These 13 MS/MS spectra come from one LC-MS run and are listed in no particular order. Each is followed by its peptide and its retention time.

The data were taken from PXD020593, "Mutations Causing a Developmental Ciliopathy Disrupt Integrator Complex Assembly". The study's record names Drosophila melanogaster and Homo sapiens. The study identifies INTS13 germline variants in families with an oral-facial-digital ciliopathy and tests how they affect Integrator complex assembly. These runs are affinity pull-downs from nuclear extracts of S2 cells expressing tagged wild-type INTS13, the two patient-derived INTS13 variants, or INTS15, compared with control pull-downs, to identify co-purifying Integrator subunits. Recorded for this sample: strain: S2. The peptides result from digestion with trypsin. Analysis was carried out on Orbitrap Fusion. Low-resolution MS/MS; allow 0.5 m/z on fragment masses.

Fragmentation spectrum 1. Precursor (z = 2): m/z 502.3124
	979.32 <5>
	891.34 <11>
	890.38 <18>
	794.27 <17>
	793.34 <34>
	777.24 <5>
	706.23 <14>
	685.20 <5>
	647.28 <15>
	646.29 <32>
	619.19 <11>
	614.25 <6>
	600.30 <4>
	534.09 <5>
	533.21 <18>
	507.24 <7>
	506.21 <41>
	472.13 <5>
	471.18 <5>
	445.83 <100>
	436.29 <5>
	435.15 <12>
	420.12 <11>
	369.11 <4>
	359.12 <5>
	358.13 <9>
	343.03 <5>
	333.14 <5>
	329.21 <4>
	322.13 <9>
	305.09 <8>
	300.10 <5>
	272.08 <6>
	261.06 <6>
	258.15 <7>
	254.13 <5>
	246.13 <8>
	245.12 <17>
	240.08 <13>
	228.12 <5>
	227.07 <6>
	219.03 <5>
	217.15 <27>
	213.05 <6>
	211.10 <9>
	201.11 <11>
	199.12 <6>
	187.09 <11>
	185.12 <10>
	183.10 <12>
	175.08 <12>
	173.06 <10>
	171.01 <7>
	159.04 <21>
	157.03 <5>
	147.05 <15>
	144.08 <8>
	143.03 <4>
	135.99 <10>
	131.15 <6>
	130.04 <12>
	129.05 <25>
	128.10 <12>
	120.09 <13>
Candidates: {"IPFLLSSVK": "99%"}
Interpreted peaks: {"120.09": "immonium F", "129.05": "y1-H2O", "147.05": "y1", "183.10": "a2", "211.10": "b2", "333.14": "y3", "358.13": "b3", "420.12": "y4", "445.83": "y8++", "471.18": "b4", "533.21": "y5", "534.09": "y5 iso1", "646.29": "y6", "647.28": "y6 iso1", "793.34": "y7", "794.27": "y7 iso1", "890.38": "y8", "891.34": "y8 iso1"}
tR = 26.1 min

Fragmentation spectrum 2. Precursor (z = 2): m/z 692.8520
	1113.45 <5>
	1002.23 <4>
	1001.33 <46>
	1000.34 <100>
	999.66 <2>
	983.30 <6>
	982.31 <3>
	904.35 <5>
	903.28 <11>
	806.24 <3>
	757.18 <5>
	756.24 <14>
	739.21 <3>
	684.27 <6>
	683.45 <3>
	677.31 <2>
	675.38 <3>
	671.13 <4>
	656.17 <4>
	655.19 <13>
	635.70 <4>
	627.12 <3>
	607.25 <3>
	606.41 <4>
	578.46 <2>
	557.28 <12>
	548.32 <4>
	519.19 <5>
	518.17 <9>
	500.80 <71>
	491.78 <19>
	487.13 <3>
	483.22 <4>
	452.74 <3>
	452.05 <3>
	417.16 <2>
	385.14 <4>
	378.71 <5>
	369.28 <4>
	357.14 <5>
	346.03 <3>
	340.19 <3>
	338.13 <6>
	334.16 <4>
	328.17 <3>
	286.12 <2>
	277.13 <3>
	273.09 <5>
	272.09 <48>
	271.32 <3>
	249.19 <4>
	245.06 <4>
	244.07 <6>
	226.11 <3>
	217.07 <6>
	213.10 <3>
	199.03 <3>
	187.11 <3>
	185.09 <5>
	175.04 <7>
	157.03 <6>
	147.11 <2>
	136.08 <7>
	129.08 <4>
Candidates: {"GDVLPFTHTNGAR": "99%"}
Interpreted peaks: {"157.03": "y1-H2O", "175.04": "y1", "244.07": "a3", "272.09": "b3", "286.12": "y3-NH3", "357.14": "a4", "385.14": "b4", "417.16": "y4", "491.78": "y9-H2O++", "500.80": "y9++", "518.17": "y5", "557.28": "y10++", "655.19": "y6", "656.17": "y6 iso1", "739.21": "y7-NH3", "756.24": "y7", "757.18": "y7 iso1", "903.28": "y8", "904.35": "y8 iso1", "982.31": "y9-H2O", "983.30": "y9-NH3", "1000.34": "y9", "1001.33": "y9 iso1", "1113.45": "y10"}
tR = 16.4 min

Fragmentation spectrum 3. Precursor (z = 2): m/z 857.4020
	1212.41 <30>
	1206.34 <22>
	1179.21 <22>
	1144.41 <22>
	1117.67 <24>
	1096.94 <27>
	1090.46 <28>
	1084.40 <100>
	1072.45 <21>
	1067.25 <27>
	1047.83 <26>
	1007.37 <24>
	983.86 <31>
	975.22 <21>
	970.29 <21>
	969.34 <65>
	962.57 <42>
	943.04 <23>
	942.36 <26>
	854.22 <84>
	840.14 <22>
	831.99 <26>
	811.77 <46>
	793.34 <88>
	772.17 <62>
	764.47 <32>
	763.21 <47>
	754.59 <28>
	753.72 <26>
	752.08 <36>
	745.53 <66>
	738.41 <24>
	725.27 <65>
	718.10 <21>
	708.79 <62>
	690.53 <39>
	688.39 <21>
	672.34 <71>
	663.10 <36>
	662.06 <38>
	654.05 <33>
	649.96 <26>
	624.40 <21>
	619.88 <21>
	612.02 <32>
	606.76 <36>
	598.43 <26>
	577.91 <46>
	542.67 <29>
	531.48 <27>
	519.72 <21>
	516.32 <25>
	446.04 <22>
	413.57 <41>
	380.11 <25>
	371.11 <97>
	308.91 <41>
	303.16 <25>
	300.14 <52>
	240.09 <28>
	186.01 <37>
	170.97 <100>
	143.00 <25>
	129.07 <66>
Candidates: {"AVEAMKDDYEC(cam)VRK": "99%"}
Interpreted peaks: {"129.07": "y1-H2O", "143.00": "a2", "170.97": "b2", "300.14": "b3", "303.16": "y2", "371.11": "b4", "542.67": "y8++", "606.76": "y9++", "672.34": "y10++", "772.17": "y12++", "854.22": "y6", "969.34": "y7", "970.29": "y7 iso1", "1084.40": "y8", "1212.41": "y9"}
tR = 11.8 min

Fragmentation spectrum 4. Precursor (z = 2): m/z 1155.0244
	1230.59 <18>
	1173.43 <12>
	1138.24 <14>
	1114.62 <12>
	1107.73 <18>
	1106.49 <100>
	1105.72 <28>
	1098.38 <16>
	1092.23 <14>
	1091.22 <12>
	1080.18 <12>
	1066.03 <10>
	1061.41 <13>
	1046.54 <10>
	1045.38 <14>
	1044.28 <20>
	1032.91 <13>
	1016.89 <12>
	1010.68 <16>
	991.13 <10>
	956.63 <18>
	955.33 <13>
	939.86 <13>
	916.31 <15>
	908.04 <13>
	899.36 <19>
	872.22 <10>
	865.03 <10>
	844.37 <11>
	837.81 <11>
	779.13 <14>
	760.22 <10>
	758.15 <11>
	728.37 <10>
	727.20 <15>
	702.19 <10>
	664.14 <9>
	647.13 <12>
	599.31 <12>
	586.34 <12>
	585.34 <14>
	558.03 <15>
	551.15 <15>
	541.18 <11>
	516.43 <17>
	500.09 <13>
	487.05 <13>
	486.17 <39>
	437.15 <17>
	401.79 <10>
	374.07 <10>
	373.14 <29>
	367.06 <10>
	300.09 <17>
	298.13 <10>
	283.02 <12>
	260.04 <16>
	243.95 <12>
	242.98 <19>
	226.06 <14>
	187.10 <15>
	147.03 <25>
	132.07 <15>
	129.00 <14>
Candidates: {"NQGEEDNEYGESNDEILIIK": "99%"}
Interpreted peaks: {"129.00": "y1-H2O", "147.03": "y1", "226.06": "b2-NH3", "242.98": "b2", "260.04": "y2", "283.02": "b3-NH3", "300.09": "b3", "373.14": "y3", "374.07": "y3 iso1", "486.17": "y4", "487.05": "y4 iso1", "541.18": "b5-NH3", "558.03": "b5", "599.31": "y5", "916.31": "b8", "1044.28": "y9", "1045.38": "y9 iso1", "1061.41": "b9-H2O", "1173.43": "y10", "1230.59": "y11"}
tR = 24.6 min

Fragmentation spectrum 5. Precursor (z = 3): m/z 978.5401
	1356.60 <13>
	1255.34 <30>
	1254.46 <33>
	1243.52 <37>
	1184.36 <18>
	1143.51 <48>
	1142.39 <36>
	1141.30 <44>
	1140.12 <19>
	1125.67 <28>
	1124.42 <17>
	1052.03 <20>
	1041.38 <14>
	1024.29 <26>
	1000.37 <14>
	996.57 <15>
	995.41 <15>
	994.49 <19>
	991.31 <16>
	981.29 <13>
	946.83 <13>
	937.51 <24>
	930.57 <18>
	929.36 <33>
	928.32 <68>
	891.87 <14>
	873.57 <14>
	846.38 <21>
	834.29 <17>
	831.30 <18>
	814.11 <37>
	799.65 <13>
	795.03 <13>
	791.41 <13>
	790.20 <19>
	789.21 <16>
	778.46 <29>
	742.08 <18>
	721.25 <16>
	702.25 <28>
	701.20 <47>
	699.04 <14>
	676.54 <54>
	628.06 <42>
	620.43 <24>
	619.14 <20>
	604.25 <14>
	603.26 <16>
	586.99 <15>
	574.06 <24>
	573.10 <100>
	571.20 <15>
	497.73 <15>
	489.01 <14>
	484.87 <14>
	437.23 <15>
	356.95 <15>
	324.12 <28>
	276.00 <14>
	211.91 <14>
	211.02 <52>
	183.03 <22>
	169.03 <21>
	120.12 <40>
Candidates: {"NAVHQEVSEFIPLILTTINLQPTVTR": "99%"}
Interpreted peaks: {"276.00": "y2", "356.95": "y3-H2O", "497.73": "b9++", "571.20": "b10++", "573.10": "y5", "574.06": "y5 iso1", "628.06": "b11++", "676.54": "b12++", "701.20": "y6", "789.21": "b14++", "814.11": "y7", "831.30": "y15-H2O++", "846.38": "b15++", "928.32": "y8", "929.36": "y8 iso1", "946.83": "b17++", "994.49": "b18-H2O++", "1041.38": "y9", "1124.42": "y10-H2O or b10-NH3", "1141.30": "b10", "1243.52": "y11", "1254.46": "b11", "1255.34": "b11 iso1", "1356.60": "y12"}
tR = 37.9 min

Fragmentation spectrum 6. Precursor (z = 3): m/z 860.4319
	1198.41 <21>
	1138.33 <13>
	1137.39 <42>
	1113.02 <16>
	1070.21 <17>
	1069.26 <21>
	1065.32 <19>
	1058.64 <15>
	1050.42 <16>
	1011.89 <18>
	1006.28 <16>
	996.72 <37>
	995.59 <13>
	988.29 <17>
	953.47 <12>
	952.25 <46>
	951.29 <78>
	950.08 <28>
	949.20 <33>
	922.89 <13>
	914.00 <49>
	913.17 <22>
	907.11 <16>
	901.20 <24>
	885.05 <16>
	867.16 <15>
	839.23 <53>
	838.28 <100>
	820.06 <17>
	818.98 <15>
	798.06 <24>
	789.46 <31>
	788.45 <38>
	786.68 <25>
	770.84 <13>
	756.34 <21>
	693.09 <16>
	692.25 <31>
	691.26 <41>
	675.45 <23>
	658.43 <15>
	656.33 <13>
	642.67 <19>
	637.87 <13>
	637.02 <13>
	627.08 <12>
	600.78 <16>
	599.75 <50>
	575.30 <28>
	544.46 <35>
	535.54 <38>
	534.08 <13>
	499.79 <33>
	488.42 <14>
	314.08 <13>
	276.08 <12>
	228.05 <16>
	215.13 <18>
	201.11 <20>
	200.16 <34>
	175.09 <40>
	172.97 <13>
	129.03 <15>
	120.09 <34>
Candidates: {"SGHPTSC(cam)ASIAEIMSVLFFQQLR": "99%"}
Interpreted peaks: {"120.09": "immonium F", "175.09": "y1", "499.79": "b10++", "535.54": "b11++", "544.46": "y4", "599.75": "b12++", "656.33": "b13++", "691.26": "y5", "756.34": "b15-H2O++ or y12++", "798.06": "b8", "838.28": "y6", "839.23": "y6 iso1", "867.16": "b9-H2O", "885.05": "b9", "951.29": "y7", "952.25": "y7 iso1", "1050.42": "y8 or y18++", "1069.26": "b11", "1070.21": "b11 iso1", "1137.39": "y9", "1138.33": "y9 iso1", "1198.41": "b12"}
tR = 38.1 min

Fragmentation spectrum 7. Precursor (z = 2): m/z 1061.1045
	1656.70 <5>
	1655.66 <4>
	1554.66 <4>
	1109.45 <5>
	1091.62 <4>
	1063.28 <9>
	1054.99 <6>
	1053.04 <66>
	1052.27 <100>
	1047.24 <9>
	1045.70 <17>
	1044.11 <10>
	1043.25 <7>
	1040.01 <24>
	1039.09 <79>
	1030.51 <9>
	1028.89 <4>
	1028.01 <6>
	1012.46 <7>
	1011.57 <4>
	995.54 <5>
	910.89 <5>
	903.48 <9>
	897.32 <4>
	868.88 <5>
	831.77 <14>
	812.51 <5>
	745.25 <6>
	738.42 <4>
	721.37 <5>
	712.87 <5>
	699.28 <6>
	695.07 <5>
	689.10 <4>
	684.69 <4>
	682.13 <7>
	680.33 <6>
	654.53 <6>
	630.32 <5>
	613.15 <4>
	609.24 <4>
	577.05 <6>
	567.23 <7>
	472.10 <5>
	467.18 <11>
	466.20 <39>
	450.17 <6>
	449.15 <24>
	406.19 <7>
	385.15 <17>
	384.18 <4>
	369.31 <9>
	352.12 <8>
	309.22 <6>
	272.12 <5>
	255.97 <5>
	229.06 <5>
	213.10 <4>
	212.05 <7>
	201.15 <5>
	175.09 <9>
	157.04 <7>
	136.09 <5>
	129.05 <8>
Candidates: {"RVESVQLSLTSQLITPPPR": "99%"}
Interpreted peaks: {"129.05": "a1", "157.04": "y1-H2O", "175.09": "y1", "255.97": "b2", "272.12": "y2", "352.12": "y3-NH3", "369.31": "y3", "385.15": "b3", "449.15": "y4-NH3", "450.17": "y4-NH3 iso1", "466.20": "y4", "467.18": "y4 iso1", "472.10": "b4", "567.23": "y5", "680.33": "y6", "699.28": "b6", "721.37": "b13++", "812.51": "b7", "903.48": "y8-H2O", "995.54": "b9-NH3", "1012.46": "b9", "1052.27": "parent-H2O++", "1091.62": "y10-H2O", "1109.45": "y10"}
tR = 25.0 min

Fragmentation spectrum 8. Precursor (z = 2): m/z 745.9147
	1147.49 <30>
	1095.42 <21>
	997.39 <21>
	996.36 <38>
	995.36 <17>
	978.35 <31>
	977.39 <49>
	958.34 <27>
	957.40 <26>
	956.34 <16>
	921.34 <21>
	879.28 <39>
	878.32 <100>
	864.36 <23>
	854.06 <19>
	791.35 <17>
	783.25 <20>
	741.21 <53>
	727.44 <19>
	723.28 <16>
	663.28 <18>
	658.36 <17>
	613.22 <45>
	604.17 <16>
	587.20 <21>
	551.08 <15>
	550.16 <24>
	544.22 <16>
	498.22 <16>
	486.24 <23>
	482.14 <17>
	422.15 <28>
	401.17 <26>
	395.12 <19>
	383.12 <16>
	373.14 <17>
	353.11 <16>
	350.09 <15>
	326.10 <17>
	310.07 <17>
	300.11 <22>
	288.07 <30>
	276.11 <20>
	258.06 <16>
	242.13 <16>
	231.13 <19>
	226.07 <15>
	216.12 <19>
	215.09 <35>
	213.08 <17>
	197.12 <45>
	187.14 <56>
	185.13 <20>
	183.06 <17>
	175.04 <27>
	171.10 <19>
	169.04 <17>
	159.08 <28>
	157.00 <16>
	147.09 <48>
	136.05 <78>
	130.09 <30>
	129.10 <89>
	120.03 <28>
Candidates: {"LTEGLVSQLQFQK": "99%"}
Interpreted peaks: {"120.03": "immonium F", "147.09": "y1", "187.14": "a2", "215.09": "b2", "258.06": "y2-NH3", "326.10": "b3-H2O", "373.14": "a4", "383.12": "b4-H2O", "401.17": "b4", "422.15": "y3", "486.24": "a5", "550.16": "y4", "613.22": "b6", "663.28": "y5", "791.35": "y6", "878.32": "y7", "879.28": "y7 iso1", "977.39": "y8", "978.35": "y8 iso1", "1147.49": "y10"}
tR = 24.4 min

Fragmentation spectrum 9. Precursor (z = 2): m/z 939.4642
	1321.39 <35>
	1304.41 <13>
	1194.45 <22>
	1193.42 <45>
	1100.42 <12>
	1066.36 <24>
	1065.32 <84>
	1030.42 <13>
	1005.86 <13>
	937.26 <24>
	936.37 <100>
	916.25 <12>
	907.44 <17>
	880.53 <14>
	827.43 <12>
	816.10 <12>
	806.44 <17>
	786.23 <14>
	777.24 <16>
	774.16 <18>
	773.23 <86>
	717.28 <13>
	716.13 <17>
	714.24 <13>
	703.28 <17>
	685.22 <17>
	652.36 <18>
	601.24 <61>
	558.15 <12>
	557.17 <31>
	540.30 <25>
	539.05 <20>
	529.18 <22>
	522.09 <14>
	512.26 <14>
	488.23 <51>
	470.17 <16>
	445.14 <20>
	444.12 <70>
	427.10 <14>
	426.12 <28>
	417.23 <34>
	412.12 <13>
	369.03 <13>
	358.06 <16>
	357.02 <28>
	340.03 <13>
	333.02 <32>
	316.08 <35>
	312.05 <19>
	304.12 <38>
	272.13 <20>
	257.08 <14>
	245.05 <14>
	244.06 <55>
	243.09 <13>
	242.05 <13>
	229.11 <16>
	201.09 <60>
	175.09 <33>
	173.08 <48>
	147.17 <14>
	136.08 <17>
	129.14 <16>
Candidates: {"SLDQIQQEYGDLAIER": "99%"}
Interpreted peaks: {"136.08": "immonium Y", "173.08": "a2", "175.09": "y1", "201.09": "b2", "304.12": "y2", "316.08": "b3", "417.23": "y3", "426.12": "b4-H2O", "444.12": "b4", "445.14": "b4 iso1", "470.17": "y4-H2O", "488.23": "y4", "529.18": "a5", "539.05": "b5-H2O", "540.30": "b5-NH3", "557.17": "b5", "558.15": "b5 iso1", "601.24": "y5", "685.22": "b6", "716.13": "y6", "773.23": "y7", "774.16": "y7 iso1", "936.37": "y8", "937.26": "y8 iso1", "1065.32": "y9", "1066.36": "y9 iso1", "1193.42": "y10", "1194.45": "y10 iso1", "1321.39": "y11"}
tR = 26.4 min

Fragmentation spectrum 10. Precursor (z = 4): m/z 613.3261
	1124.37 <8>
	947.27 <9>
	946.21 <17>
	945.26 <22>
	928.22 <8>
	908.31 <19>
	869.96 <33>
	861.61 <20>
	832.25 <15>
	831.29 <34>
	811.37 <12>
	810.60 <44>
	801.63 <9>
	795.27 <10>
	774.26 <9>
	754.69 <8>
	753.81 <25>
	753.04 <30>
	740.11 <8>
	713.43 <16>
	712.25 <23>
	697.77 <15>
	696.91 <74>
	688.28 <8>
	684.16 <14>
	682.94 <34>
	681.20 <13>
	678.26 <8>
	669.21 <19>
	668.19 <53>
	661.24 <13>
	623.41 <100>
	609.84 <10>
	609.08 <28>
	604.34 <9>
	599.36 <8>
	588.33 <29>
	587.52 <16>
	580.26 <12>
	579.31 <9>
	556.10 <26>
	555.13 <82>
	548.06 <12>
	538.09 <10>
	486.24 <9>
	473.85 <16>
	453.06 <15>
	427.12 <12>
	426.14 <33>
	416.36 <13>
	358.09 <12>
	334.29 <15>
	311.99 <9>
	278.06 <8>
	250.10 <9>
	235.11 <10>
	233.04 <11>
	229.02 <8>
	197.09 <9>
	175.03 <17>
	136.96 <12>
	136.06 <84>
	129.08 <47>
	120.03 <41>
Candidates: {"KLEDLLPHLDAFINYLENHR": "99%"}
Interpreted peaks: {"120.03": "immonium F", "136.06": "immonium Y", "175.03": "y1", "278.06": "y4++", "311.99": "y2", "426.14": "y3", "427.12": "y3 iso1", "473.85": "b8++", "486.24": "b4", "538.09": "y4-NH3", "555.13": "y4", "556.10": "y4 iso1", "623.41": "b11++", "668.19": "y5", "669.21": "y5 iso1", "696.91": "b12++", "712.25": "b6", "753.04": "y12++ or b13++", "810.60": "b14++", "831.29": "y6", "832.25": "y6 iso1", "869.96": "y14++", "928.22": "y7-NH3", "945.26": "y7", "946.21": "y7 iso1"}
tR = 35.4 min

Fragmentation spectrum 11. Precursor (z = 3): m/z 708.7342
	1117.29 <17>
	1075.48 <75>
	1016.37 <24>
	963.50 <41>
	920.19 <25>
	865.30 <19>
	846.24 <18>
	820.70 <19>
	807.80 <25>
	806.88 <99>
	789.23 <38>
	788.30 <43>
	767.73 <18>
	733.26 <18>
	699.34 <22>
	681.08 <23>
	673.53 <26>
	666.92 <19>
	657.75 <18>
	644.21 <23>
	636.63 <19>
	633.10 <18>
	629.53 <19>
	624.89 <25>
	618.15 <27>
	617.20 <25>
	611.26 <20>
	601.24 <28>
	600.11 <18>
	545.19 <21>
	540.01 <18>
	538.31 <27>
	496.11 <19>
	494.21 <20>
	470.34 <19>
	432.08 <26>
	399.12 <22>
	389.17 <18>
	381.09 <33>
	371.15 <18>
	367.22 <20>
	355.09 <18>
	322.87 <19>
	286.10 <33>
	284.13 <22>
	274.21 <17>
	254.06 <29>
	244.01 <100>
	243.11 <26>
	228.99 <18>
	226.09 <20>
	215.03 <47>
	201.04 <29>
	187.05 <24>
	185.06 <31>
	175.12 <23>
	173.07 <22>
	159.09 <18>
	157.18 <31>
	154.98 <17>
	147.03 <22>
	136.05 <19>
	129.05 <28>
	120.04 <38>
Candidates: {"AITLIPGVLETGLFVNMAHK": "99%"}
Interpreted peaks: {"120.04": "immonium F", "129.05": "y1-H2O", "147.03": "y1", "157.18": "a2", "185.06": "b2", "244.01": "y4++", "284.13": "y2", "286.10": "b3", "355.09": "y3", "399.12": "b4", "600.11": "y5", "699.34": "y6", "806.88": "y15++", "846.24": "y7", "920.19": "y17++", "1016.37": "y9"}
tR = 34.6 min

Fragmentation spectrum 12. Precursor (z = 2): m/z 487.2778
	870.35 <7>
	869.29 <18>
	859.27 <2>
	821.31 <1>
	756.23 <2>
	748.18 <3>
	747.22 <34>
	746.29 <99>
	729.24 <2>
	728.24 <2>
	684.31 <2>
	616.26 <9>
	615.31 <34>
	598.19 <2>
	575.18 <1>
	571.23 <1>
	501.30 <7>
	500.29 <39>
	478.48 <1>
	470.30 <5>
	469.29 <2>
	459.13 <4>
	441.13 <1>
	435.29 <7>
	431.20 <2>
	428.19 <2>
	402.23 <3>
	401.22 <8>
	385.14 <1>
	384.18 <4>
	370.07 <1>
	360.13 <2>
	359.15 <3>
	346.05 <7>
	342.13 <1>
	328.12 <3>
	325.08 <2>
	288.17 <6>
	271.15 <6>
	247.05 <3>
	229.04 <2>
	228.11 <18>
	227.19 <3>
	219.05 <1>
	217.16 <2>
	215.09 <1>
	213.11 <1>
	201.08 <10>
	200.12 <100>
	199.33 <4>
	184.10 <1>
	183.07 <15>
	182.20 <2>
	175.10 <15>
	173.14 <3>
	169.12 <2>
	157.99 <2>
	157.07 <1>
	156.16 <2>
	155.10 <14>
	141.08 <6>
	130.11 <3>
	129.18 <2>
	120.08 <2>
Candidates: {"NIMDVLIR": "99%"}
Interpreted peaks: {"175.10": "y1", "200.12": "a2", "228.11": "b2", "271.15": "y2-NH3", "288.17": "y2", "359.15": "b3", "384.18": "y3-NH3", "401.22": "y3", "402.23": "y3 iso1", "500.29": "y4", "501.30": "y4 iso1", "615.31": "y5", "616.26": "y5 iso1", "746.29": "y6", "747.22": "y6 iso1"}
tR = 27.6 min

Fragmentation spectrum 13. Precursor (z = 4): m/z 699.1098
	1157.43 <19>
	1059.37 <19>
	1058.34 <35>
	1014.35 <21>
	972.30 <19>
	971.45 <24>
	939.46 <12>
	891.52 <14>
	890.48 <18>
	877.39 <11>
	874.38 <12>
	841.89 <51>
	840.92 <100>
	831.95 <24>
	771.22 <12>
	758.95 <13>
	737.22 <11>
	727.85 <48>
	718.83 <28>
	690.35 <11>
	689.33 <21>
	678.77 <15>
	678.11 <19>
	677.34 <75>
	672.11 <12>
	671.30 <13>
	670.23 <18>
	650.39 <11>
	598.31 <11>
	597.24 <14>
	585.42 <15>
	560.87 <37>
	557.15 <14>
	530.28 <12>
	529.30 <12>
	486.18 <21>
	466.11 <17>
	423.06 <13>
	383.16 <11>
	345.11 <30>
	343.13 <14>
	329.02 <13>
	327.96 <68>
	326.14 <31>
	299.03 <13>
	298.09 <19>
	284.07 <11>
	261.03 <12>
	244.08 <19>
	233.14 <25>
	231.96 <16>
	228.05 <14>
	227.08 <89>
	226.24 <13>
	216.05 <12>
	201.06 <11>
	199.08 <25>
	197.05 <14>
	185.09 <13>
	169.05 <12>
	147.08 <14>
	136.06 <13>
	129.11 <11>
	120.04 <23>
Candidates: {"(ac)-ALVC(cam)ALTNEVPETPVVSPHSGAVFEK": "99%"}
Interpreted peaks: {"120.04": "immonium F", "147.08": "y1", "199.08": "a2", "227.08": "b2", "298.09": "a3", "326.14": "b3", "423.06": "y3", "486.18": "b4", "557.15": "b5", "560.87": "y16+++", "650.39": "y6", "670.23": "b6", "677.34": "y13++", "727.85": "y14++", "737.22": "y7", "840.92": "y16++", "874.38": "y8", "890.48": "y17++", "971.45": "y9", "972.30": "y9 iso1", "1014.35": "b9", "1058.34": "y10", "1059.37": "y10 iso1", "1157.43": "y11"}
tR = 33.8 min